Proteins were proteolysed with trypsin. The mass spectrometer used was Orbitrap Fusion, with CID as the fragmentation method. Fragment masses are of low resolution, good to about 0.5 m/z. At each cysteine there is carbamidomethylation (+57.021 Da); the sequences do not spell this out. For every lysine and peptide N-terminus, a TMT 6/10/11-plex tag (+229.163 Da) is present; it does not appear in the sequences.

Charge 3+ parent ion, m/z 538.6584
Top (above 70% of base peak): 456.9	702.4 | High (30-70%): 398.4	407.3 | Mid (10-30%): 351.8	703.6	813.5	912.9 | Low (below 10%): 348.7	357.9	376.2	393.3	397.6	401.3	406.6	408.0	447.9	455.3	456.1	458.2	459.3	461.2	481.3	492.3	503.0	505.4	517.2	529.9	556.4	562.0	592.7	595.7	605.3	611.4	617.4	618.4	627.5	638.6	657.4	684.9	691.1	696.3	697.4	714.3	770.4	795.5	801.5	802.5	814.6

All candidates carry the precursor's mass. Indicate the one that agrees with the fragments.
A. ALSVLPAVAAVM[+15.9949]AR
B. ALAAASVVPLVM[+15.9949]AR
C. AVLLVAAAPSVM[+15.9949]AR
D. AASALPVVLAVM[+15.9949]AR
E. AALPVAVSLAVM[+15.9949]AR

B: ALAAASVVPLVM[+15.9949]AR. Matches (b and y ions) = 3 for A, 14 for B, 3 for C, 5 for D and 4 for E.

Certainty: very high
Annotated peaks:
393.3,y3
492.3,y4
702.4,y6
351.8,y6^2
801.5,y7
401.3,y7^2
529.9,y10^2
714.3,b6
813.5,b7
407.3,b7^2
456.9,b8^2
611.4,b11^2
696.3,b6-H2O
795.5,b7-H2O
398.4,b7-H2O^2
697.4,b6-H2O+i
802.5,y7+i
814.6,b7+i